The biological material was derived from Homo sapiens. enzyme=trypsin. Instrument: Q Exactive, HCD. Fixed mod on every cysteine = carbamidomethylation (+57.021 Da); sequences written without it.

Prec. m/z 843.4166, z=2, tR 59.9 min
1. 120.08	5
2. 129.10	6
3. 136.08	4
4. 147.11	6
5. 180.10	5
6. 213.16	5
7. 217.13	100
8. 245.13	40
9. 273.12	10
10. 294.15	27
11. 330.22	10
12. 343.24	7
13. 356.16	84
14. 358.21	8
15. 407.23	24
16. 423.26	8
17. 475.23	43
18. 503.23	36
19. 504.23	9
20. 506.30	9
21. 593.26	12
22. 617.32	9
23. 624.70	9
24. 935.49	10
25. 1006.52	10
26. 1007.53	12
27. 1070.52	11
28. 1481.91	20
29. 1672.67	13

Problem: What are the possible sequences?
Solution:
1) (-17.03)-QFPFLASNYEVIM(+15.99)K | 0.99

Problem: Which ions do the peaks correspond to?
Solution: immonium F at 120.08; y1-H2O at 129.10; immonium Y at 136.08; y1 at 147.11; y2 at 294.15; y3-CH4SO at 343.24; b3 at 356.16; internal-PFL at 358.21; y3 at 407.23; a4 at 475.23; b4 at 503.23; y4 at 506.30; y5-H2O at 617.32; y8-CH4SO at 935.49; y9-CH4SO at 1006.52; y9-CH4SO+i at 1007.53; y9 at 1070.52

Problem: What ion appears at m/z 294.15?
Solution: The m/z 294.15 peak is y2, meaning the last 2 residues (MK), charge 1+.

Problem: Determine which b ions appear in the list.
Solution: b3 and b4.

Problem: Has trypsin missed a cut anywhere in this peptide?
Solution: It has none.